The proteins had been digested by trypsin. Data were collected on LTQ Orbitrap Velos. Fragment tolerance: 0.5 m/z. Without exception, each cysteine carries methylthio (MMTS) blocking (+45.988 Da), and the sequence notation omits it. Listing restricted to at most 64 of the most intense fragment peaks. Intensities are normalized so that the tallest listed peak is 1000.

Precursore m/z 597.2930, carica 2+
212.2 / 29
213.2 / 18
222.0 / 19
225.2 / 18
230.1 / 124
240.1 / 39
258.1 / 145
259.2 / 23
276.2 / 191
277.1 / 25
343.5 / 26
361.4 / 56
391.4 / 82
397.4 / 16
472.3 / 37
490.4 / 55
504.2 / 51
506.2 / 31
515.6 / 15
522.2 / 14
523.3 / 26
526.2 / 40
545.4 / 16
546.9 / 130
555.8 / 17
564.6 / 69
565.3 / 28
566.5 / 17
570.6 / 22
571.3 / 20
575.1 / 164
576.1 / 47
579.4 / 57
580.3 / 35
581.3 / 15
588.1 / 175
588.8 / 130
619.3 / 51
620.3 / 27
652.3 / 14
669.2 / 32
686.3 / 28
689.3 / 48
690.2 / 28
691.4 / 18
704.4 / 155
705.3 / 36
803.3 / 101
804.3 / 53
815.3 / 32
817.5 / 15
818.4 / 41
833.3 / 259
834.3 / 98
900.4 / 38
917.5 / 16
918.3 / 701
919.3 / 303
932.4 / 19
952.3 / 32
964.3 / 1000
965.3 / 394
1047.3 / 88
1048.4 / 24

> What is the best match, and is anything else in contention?
TKMEEAIDEK
Certainty: highly likely, 90%

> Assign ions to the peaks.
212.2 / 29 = b2-H2O
213.2 / 18 = ?
222.0 / 19 = ?
225.2 / 18 = ?
230.1 / 124 = b2
240.1 / 39 = ?
258.1 / 145 = y2-H2O
259.2 / 23 = ?
276.2 / 191 = y2
277.1 / 25 = ?
343.5 / 26 = ?
361.4 / 56 = ?
391.4 / 82 = y3
397.4 / 16 = ?
472.3 / 37 = b4-H2O
490.4 / 55 = b4
504.2 / 51 = y4
506.2 / 31 = ?
515.6 / 15 = ?
522.2 / 14 = ?
523.3 / 26 = ?
526.2 / 40 = ?
545.4 / 16 = ?
546.9 / 130 = y9^2+
555.8 / 17 = ?
564.6 / 69 = ?
565.3 / 28 = ?
566.5 / 17 = ?
570.6 / 22 = ?
571.3 / 20 = ?
575.1 / 164 = y5
576.1 / 47 = y5 M+1
579.4 / 57 = ?
580.3 / 35 = ?
581.3 / 15 = ?
588.1 / 175 = parent-H2O^2+
588.8 / 130 = ?
619.3 / 51 = b5
620.3 / 27 = b5 M+1
652.3 / 14 = ?
669.2 / 32 = ?
686.3 / 28 = y6-H2O
689.3 / 48 = ?
690.2 / 28 = ?
691.4 / 18 = ?
704.4 / 155 = y6
705.3 / 36 = y6 M+1
803.3 / 101 = b7
804.3 / 53 = b7 M+1
815.3 / 32 = y7-H2O
817.5 / 15 = ?
818.4 / 41 = ?
833.3 / 259 = y7
834.3 / 98 = y7 M+1
900.4 / 38 = b8-H2O
917.5 / 16 = ?
918.3 / 701 = b8
919.3 / 303 = b8 M+1
932.4 / 19 = ?
952.3 / 32 = ?
964.3 / 1000 = y8
965.3 / 394 = y8 M+1
1047.3 / 88 = b9
1048.4 / 24 = b9 M+1

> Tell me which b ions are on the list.
b2, b4, b5, b7, b8 and b9.

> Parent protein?
Endoplasmic reticulum chaperone BIP (grp78, A0A0S2RSU1), residues 593 to 602 (not unique: other genes encoding it, 1).

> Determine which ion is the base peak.
Peak m/z 964.3 -> y8: the last 8 residues (MEEAIDEK), charge 1+.

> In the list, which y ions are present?
y2, y3, y4, y5, y6, y7, y8 and y9.